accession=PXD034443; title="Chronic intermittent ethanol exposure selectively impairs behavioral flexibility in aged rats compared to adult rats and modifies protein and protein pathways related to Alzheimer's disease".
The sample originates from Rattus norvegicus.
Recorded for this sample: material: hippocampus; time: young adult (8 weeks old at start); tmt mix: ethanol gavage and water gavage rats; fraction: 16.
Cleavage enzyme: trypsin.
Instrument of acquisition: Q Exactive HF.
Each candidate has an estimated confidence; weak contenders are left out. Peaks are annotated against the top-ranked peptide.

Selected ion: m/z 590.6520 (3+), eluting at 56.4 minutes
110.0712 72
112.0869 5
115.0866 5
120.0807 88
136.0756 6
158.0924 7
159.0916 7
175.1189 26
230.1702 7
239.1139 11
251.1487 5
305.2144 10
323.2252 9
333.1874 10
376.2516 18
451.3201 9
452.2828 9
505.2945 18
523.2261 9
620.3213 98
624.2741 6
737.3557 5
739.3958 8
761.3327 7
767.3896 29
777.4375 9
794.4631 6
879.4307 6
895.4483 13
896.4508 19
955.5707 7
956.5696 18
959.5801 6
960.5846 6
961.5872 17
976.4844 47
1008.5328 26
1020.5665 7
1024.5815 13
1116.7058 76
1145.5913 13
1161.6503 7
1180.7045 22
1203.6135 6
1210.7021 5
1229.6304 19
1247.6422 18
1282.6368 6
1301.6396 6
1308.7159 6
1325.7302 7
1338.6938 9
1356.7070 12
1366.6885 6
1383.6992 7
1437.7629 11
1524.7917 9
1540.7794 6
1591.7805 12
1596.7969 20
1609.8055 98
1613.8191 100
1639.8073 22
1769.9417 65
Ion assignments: 175.1189: y1, 333.1874: y3, 737.3557: y6, 879.4307: y8, 976.4844: y9, 452.2828: b1, 794.4631: b3, 1161.6503: b7, 1308.7159: b8, 1437.7629: b9, 1524.7917: b10, 158.0924: y1-NH3, 1301.6396: y11-NH3, 777.4375: b3-NH3, 1769.9417: precursor, 112.0869: immonium R-NH3, 120.0807: immonium F, 159.0916: immonium W, 305.2144: cleaved tag
First choice: (+304.21)-FWRPAAQFESAR - 0.99
PTMs: a TMTpro tag on the N-terminus | From protein: Calsyntenin-2 (Clstn2, Q8VDA1) | Position in protein: 645-656 | Protein's organism: Rattus norvegicus | Stretches of unproven order: W2-R3